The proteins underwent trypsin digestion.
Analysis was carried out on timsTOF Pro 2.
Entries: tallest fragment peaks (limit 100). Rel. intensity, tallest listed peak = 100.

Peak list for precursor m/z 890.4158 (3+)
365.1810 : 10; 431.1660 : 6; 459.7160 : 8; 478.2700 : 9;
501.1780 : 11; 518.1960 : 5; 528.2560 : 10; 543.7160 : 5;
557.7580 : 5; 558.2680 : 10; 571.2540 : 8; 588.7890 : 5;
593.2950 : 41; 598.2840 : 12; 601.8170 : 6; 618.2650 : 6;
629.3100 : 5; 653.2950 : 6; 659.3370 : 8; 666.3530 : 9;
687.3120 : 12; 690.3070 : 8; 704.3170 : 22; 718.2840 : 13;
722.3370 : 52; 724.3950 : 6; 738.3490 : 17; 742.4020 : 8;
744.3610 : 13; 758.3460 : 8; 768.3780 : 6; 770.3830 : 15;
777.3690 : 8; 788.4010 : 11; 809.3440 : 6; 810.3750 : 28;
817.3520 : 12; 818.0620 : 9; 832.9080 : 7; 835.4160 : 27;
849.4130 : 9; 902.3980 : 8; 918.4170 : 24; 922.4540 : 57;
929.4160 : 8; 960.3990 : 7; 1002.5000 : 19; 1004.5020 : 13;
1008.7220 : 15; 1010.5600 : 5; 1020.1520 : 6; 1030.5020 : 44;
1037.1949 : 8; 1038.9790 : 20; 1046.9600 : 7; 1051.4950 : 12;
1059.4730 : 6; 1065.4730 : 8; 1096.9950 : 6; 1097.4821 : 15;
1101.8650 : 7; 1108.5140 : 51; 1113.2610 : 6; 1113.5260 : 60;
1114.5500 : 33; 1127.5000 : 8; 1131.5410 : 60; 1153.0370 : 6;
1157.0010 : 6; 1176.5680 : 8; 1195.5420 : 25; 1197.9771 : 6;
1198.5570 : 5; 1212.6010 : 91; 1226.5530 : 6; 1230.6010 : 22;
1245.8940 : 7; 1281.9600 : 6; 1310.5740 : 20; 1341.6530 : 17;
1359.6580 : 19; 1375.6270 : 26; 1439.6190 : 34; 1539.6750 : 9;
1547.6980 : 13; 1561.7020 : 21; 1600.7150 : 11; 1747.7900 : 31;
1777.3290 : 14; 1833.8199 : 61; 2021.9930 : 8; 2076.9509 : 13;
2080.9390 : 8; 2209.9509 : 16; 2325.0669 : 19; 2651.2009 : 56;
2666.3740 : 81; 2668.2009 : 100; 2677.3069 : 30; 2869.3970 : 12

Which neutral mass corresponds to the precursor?
The neutral mass is 2668.226 Da, from (m/z − 1.00728) × 3.

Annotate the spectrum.
365.18 is y3 +M(ox)AK, 478.27 is y4 +L, 593.30 is y5 +D, 722.34 is y6 +E, 835.42 is y7 +L, 922.45 is y8 +S, 1051.50 is y9 +E, 1108.51 is y10 +G, 1195.54 is y11 +S, 598.28 is y11²⁺, 1310.57 is y12 +D, 1439.62 is y13 +E, 1030.50 is b9, 1131.54 is b10 +T, 1230.60 is b11 +V, 1359.66 is b12 +E, 1561.70 is b14 +DS, 1747.79 is b16 +GE, 2076.95 is b19 +SLE, 1038.98 is b19²⁺, 1153.04 is b21²⁺ +DL, 1226.55 is b22²⁺ +M(ox), 704.32 is y6-H2O, 1375.63 is y13-CH4SO, 770.38 is b7-H2O, 1113.53 is b10-H2O, 557.76 is b10-NH3²⁺, 1212.60 is b11-H2O, 1341.65 is b12-H2O, 1600.72 is b15-H2O

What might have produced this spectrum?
{"KQEDSVTELTVEDSGESLEDLM(ox)AK": 0.99}

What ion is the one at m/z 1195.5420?
m/z 1195.5420 is labelled y11, which refers to the last 11 residues (SGESLEDLMAK), charge 1+.

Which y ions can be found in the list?
y3, y4, y5, y6, y7, y8, y9, y10, y11, y12 and y13.

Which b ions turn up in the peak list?
b9, b10, b11, b12, b14, b16, b19, b21 and b22.

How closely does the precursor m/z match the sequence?
The deviation from the calculated m/z of 890.4164 is -0.6 ppm.